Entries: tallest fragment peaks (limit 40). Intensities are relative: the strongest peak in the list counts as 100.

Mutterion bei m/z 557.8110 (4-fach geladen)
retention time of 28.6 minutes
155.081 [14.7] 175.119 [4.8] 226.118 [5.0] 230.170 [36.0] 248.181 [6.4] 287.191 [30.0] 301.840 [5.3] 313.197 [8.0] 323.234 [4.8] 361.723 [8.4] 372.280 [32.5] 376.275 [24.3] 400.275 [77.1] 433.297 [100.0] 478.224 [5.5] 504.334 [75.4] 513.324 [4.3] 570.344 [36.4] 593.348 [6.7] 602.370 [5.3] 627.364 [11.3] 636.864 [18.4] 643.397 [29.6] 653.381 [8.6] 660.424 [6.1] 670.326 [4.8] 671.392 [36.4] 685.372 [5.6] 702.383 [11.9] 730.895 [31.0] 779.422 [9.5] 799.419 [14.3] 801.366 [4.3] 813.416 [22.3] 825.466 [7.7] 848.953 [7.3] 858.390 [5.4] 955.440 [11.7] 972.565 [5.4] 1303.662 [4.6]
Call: (+229.16)-GLP(+15.99)GTPGMSGRP(+15.99)GAAGVAGK(+229.16) - fair
Observed mass: 2227.215 Da
Fragment ions:
* 433.297 = y2+
* 400.275 = b2+
* 504.334 = y3+
* 671.392 = b5+
* 570.344 = b4+
* 230.170 = intact tag
* 372.280 = a2+
* 730.895 = y14++
* 287.191 = b1+
* 643.397 = y5-NH3+
* 376.275 = y1+
* 813.416 = b16++
* 636.864 = y12++
* 155.081 = internal-PG
* 702.383 = y13++
* 779.422 = y15++
* 653.381 = b5-H2O+
* 825.466 = b7+
* 593.348 = y11++
* 660.424 = y5+
* 972.565 = y9+
* 513.324 = b3+

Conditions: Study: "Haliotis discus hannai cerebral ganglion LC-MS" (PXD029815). Taxon: Haliotis discus hannai. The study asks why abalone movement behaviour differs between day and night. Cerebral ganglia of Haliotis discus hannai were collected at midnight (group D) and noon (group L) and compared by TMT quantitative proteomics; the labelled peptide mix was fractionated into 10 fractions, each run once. Recorded for this sample: run type: fraction series; material: cerebral ganglion; time of day: 00:00 (group D) and 12:00 (group L) mixed in TMT set. The peptides result from digestion with trypsin. MS2 spectra: HCD, acquired on LTQ FT.